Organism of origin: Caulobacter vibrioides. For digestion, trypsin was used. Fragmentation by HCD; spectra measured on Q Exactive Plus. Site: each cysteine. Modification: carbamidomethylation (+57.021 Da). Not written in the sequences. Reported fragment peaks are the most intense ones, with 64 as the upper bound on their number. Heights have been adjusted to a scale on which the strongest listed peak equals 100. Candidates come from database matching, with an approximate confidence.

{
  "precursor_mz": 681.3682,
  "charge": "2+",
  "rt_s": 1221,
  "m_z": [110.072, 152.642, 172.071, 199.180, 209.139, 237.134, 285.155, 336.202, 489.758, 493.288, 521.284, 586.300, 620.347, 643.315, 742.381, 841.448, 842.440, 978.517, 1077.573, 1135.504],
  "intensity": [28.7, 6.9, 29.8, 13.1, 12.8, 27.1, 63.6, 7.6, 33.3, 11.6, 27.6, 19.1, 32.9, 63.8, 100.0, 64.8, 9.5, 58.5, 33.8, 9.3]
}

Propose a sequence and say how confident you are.
- NGIVHVVGPEQGR (0.99)

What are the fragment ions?
imm(H) at 110.072 | b(2) at 172.071 | int. VH-CO at 209.139 | int. VH at 237.134 | b(3) at 285.155 | int. VHV at 336.202 | y(9)^2+ at 489.758 | a(5) at 493.288 | b(5) at 521.284 | y(5) at 586.300 | b(6) at 620.347 | y(6) at 643.315 | y(7) at 742.381 | y(8) at 841.448 | y(9) at 978.517 | y(10) at 1077.573

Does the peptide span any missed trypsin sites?
There are none.

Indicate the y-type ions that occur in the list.
y5, y6, y7, y8, y9 and y10.

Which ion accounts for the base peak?
That's y(7) at m/z 742.381, in other words the last 7 residues (VGPEQGR), charge 1+.